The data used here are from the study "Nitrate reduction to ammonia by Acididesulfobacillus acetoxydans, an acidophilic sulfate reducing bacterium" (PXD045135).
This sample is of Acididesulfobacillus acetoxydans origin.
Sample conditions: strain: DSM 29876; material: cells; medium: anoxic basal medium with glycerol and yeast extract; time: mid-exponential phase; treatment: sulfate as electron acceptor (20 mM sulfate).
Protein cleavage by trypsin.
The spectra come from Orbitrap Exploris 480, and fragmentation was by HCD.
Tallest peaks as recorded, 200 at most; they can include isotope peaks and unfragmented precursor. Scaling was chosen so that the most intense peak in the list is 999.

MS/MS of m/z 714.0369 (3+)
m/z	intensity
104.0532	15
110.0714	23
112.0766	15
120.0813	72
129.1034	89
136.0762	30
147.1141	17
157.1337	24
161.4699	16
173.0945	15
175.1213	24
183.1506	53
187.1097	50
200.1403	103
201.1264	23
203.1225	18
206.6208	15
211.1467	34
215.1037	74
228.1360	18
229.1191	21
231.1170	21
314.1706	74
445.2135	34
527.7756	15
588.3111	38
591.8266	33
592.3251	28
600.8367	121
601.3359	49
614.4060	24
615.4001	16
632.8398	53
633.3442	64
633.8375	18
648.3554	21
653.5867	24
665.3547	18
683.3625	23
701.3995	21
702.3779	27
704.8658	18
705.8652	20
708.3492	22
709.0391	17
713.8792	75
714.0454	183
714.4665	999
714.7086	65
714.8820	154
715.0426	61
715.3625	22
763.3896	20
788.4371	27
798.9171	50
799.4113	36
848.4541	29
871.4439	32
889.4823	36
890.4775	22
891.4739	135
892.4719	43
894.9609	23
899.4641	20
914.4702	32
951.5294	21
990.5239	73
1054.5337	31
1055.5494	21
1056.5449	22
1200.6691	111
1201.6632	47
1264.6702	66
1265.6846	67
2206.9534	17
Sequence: DVVMVGSSTPLYPEAFKGSR [90%]
Modified residues: none; Elemental formula: C95H150N24O30S; Mass error: +10.2 ppm; Intensity explained: 24%; Bonds covered: 9 of 19; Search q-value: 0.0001; Protein: Heavy-metal chelation domain protein (DEACI_4112, A0A8S0WAA8); Position in protein: 194-213; Taxon: Acididesulfobacillus acetoxydans
Assigned peaks:
* 104.0532 = Imm-M
* 120.0813 = Imm-F
* 136.0762 = Imm-Y
* 175.1213 = y1
* 187.1097 = a2
* 215.1037 = b2
* 314.1706 = b3
* 445.2135 = b4
* 527.7756 = y9++
* 632.8398 = y11++
* 633.3442 = y11++ M+1
* 648.3554 = y6-NH3
* 683.3625 = y12++
* 708.3492 = precursor-NH3+++
* 798.9171 = y15++
* 848.4541 = y16++
* 891.4739 = y8
* 892.4719 = y8 M+1
* 1054.5337 = y9
* 1264.6702 = y11
* 1265.6846 = y11 M+1